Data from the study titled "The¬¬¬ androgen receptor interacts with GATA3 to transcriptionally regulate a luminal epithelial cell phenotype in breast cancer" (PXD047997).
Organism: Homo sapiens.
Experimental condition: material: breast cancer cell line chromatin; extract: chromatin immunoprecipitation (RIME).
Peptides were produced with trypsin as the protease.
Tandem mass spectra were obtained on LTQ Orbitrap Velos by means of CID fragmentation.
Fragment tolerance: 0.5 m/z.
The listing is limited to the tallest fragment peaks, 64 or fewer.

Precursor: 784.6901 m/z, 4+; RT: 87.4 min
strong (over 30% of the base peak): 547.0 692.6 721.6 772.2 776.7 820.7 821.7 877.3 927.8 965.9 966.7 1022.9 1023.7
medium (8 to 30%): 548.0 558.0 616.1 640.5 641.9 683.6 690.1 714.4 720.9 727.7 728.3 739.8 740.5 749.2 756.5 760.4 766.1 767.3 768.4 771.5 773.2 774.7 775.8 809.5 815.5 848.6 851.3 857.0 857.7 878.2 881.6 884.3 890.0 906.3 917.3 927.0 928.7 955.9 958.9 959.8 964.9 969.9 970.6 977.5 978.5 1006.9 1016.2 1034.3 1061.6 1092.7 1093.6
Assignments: no assignments
Possible identities: unknown